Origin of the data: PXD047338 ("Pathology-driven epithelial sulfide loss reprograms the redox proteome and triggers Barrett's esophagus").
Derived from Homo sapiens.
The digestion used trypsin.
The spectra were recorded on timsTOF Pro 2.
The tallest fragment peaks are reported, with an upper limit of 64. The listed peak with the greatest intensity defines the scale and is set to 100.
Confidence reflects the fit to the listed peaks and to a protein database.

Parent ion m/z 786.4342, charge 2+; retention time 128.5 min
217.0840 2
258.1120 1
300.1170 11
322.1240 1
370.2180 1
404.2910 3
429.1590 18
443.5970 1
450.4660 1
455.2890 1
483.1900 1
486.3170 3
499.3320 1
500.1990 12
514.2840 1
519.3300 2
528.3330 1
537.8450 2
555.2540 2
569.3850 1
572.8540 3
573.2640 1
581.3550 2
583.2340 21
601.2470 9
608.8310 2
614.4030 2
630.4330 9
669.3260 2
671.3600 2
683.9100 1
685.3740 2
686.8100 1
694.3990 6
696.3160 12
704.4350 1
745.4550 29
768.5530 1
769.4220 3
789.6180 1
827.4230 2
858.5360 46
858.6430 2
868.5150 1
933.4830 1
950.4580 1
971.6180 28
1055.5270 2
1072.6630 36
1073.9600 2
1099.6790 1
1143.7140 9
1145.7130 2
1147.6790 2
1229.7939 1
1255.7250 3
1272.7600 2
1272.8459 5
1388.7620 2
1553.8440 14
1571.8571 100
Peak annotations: b3 at 300.1170, b4 at 429.1590, IIDI internal at 455.2890, y8^2+ at 486.3170, y4-H2O at 499.3320, b5 at 500.1990, y9-NH3^2+ at 528.3330, b6-H2O at 583.2340, b6 at 601.2470, y5 at 630.4330, y12^2+ at 694.3990, b7-H2O at 696.3160, y6 at 745.4550, b8 at 827.4230, y7 at 858.5360, y8 at 971.6180, b10 at 1055.5270, y9 at 1072.6630, y10 at 1143.7140, y11-NH3 at 1255.7250, y11 at 1272.7600, p at 1571.8571
Possible peptides:
- [+27.9949]-GVDEATIIDILTKR | very likely, 90%
Backbone bonds with an ion: 9 of 13
Protein match: Annexin A1 (ANXA1, P04083)
Location: 59-72
Order not fixed by the main ion series: G1-V2, L11-R14